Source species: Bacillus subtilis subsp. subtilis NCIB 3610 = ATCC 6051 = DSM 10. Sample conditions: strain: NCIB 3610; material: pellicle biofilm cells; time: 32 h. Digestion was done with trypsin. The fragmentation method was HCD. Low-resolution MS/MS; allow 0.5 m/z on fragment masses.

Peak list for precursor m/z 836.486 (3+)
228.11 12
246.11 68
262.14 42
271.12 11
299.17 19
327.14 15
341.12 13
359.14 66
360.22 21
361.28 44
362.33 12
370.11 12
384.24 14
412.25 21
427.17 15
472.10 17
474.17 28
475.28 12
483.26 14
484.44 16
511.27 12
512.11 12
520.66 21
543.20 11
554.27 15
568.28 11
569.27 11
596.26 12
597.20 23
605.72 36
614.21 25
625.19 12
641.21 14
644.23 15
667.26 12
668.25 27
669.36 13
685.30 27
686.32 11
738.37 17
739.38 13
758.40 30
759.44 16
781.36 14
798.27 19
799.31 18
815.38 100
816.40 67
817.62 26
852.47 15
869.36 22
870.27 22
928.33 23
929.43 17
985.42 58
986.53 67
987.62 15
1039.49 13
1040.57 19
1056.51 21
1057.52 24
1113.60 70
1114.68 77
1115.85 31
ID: MNLIAAAIAIGLGALGAGIGN[Deamidated]GLIVSR [85%]
Formula: C111H195N31O32S
Theoretical neutral mass: 2506.4305 Da
Cleavages seen: 14 of 26
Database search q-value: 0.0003
Source protein: ATP synthase subunit c (atpE, P37815)
Precursor neutral mass: 2506.436 Da
Fragment assignments:
y12 or b25-18(2+): 1114.68
b2: 246.11
y10: 986.53
y8: 816.40
b3: 359.14
y3: 361.28
y2: 262.14
b13(2+): 605.72
y4: 474.17
b7: 685.30
b6 or y13(2+): 614.21
y11: 1057.52
b9: 869.36
b3 M+1: 360.22
y11-17: 1040.57
y7: 759.44
y6: 644.23
y10 M+1: 987.62
b9-17: 852.47
b3-18: 341.12
b11 or y11-18: 1039.49
b6-18 or b13-18(2+): 596.26
y3 M+1: 362.33
b7 M+1: 686.32
b5: 543.20